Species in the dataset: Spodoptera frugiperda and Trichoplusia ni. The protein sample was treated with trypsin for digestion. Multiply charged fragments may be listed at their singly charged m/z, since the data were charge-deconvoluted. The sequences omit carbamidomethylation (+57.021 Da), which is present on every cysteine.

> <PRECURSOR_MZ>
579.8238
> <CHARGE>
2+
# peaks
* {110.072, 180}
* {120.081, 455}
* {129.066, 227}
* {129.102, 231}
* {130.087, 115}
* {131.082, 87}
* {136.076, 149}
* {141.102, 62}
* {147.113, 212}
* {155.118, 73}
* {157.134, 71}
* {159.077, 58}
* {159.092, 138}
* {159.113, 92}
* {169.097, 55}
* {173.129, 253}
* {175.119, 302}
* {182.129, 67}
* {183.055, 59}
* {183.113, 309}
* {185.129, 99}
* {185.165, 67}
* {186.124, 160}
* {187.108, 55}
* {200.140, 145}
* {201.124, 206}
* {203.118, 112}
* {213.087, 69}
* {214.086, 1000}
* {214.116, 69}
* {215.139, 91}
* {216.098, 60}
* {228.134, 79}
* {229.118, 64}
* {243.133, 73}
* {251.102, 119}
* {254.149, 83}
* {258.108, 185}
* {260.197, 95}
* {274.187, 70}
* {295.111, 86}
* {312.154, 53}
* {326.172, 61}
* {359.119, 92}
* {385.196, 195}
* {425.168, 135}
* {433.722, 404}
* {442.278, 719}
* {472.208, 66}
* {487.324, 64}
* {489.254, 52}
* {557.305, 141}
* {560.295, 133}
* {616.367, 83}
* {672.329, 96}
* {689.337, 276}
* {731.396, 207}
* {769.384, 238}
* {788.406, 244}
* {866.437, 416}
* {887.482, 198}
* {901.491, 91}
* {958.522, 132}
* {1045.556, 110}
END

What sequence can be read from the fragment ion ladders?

With m/z 579.8238 and charge 2+, the precursor has a neutral mass of 1157.633 Da.

y ions: C-terminus first, starting mass water plus a proton (19.018):
y1 147.113: +128.095 = K
y2 260.197: +113.084 = L/I
y4 487.324: +227.127 = a gap (could be A + R, or L/I + N, or Q + V, in either order)
y5 616.367: +129.043 = E
y6 731.396: +115.029 = D
y? 887.482: +156.086 = a gap (could be R, or G + V, in either order)
y? 958.522: +71.040 = A
y? 1045.556: +87.034 = S
End of the y ladder to MH+: 113.08 = L/I

These singly charged ions give only part of the sequence: LSA(156.086 Da)DE(227.127 Da)LK. L is written for L/I.

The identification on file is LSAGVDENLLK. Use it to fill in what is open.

156.086: GV, 156.090 by calculation
227.127: NL, 227.127 by calculation
Peptide mass: 1157.629 Da (calculated).

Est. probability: 0.99
Marked peaks: 129.102 = y1-H2O | 130.087 = y1-NH3 | 147.113 = y1 | 173.129 = a2 | 183.113 = b2-H2O | 201.124 = b2 | 216.098 = int SAG | 228.134 = int AGV | 254.149 = b3-H2O | 260.197 = y2 | 359.119 = int DEN | 487.324 = y4 | 616.367 = y5 | 731.396 = y6 | 887.482 = y8 | 958.522 = y9 | 1045.556 = y10